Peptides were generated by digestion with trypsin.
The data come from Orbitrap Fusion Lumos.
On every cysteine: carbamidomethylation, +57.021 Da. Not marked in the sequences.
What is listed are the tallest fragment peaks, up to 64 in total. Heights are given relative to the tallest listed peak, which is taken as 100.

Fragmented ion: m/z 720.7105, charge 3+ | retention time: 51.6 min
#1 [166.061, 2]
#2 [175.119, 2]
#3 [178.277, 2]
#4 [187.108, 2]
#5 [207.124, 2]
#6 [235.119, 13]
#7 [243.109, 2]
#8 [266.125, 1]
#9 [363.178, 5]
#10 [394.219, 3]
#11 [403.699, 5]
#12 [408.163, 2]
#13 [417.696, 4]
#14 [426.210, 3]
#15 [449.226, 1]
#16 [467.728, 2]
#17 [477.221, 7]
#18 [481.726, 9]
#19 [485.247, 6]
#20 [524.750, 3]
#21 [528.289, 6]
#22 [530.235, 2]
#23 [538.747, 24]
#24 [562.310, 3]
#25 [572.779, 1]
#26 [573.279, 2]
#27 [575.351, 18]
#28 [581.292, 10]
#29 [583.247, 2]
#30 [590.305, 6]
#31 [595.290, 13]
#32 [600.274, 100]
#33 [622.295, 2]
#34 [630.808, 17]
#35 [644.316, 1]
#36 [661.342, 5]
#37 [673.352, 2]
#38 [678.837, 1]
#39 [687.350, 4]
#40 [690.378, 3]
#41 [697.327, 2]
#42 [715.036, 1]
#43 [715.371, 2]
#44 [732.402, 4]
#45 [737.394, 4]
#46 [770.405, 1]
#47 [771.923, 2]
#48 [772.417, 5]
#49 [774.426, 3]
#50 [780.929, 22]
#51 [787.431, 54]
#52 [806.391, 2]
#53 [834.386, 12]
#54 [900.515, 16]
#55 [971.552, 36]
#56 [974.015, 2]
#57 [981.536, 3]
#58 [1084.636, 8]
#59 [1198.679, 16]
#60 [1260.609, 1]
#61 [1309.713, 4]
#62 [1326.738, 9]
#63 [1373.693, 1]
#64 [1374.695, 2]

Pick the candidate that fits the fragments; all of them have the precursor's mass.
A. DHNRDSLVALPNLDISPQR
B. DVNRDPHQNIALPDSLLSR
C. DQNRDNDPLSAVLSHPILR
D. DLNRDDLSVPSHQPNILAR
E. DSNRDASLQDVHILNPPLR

B fits best.

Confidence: 99%
Assignments: 175.12 (y1 +R), 575.35 (y5), 690.38 (y6 +D), 787.43 (y7 +P), 394.22 (y7 2+), 900.52 (y8 +L), 971.55 (y9 +A), 1084.64 (y10 +I), 1198.68 (y11 +N), 1326.74 (y12 +Q), 732.40 (y13 2+ +H), 780.93 (y14 2+ +P), 485.25 (b4), 600.27 (b5 +D), 697.33 (b6 +P), 834.39 (b7 +H), 417.70 (b7 2+), 481.73 (b8 2+ +Q), 538.75 (b9 2+ +N), 595.29 (b10 2+ +I), 1260.61 (b11 +A), 630.81 (b11 2+), 1373.69 (b12 +L), 687.35 (b12 2+), 673.35 (y6-NH3), 770.41 (y7-NH3), 1309.71 (y12-NH3), 771.92 (y14-H2O 2+), 772.42 (y14-NH3 2+), 583.25 (b5-NH3), 530.24 (b9-NH3 2+), 622.30 (b11-NH3 2+), 678.84 (b12-NH3 2+), 187.11 (a2), 806.39 (a7), 715.04 (parent-NH3 3+), 207.12 (internal PH-CO), 235.12 (internal PH), 243.11 (internal QN), 266.13 (internal HQ), 363.18 (internal PHQ), 477.22 (internal PHQN), 590.31 (internal PHQNI), 661.34 (internal PHQNIA), 715.37 (parent-NH3 3+ isotope), 1374.70 (b12 isotope)